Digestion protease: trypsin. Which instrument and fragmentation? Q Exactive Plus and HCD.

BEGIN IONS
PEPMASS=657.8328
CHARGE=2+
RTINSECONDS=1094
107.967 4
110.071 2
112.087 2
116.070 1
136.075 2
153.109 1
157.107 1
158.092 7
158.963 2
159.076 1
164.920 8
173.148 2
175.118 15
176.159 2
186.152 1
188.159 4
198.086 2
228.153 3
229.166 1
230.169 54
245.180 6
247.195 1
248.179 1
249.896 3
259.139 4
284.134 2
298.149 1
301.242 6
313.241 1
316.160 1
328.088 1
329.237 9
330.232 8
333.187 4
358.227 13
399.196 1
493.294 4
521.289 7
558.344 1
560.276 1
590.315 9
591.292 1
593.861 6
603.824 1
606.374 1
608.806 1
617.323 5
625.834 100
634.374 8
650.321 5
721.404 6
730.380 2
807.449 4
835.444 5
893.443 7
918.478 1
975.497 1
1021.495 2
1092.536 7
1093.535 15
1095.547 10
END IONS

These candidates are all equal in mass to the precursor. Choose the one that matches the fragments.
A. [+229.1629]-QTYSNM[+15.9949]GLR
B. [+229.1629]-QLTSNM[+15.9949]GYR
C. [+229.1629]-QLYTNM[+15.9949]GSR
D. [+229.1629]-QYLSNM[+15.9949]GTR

Answer: D

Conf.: 99%
Peak identities: 175.12 (y1), 333.19 (y3), 358.23 (b1), 521.29 (b2), 634.37 (b3), 721.40 (b4), 835.44 (b5), 157.11 (y1-H2O), 158.09 (y1-NH3), 259.14 (y2-NH3), 316.16 (y3-NH3), 730.38 (y7-CH4SO), 893.44 (y8-CH4SO), 918.48 (b6-CH4SO), 1021.50 (b7-H2O), 330.23 (a1), 493.29 (a2), 606.37 (a3), 807.45 (a5), 625.83 (prec-CH4SO(2+)), 112.09 (immonium R-NH3), 136.08 (immonium Y), 230.17 (cleaved tag)